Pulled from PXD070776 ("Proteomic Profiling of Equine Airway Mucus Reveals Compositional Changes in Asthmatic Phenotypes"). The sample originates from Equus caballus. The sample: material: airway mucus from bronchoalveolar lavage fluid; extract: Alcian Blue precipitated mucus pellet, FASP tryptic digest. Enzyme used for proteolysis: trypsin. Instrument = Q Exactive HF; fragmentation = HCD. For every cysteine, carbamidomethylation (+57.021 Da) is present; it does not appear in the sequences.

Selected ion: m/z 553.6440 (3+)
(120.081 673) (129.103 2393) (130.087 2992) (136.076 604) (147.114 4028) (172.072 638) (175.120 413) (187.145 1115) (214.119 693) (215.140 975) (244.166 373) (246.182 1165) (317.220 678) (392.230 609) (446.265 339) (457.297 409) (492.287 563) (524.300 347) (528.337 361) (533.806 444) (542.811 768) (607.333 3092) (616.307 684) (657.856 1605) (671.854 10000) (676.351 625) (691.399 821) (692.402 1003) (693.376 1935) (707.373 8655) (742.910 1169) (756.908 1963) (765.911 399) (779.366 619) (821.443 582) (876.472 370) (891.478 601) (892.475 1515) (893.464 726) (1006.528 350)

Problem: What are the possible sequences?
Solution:
  RREVLESLTEEAVK (very high, 99%)

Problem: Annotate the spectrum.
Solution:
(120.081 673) [?] (129.103 2393) [y1-H2O] (130.087 2992) [y1-NH3] (136.076 604) [?] (147.114 4028) [y1] (172.072 638) [?] (175.120 413) [?] (187.145 1115) [internal LT-CO] (214.119 693) [?] (215.140 975) [internal LT] (244.166 373) [?] (246.182 1165) [y2] (317.220 678) [y3] (392.230 609) [b6++] (446.265 339) [y4] (457.297 409) [?] (492.287 563) [b8++] (524.300 347) [b4-NH3] (528.337 361) [?] (533.806 444) [b9-H2O++] (542.811 768) [b9++] (607.333 3092) [b10++] (616.307 684) [?] (657.856 1605) [?] (671.854 10000) [b11++] (676.351 625) [y6] (691.399 821) [?] (692.402 1003) [?] (693.376 1935) [?] (707.373 8655) [b12++] (742.910 1169) [y13-H2O++] (756.908 1963) [b13++] (765.911 399) [?] (779.366 619) [?] (821.443 582) [?] (876.472 370) [y8] (891.478 601) [?] (892.475 1515) [?] (893.464 726) [?] (1006.528 350) [?]

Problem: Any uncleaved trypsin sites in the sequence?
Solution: The number of missed sites is 2: after R1 and R2.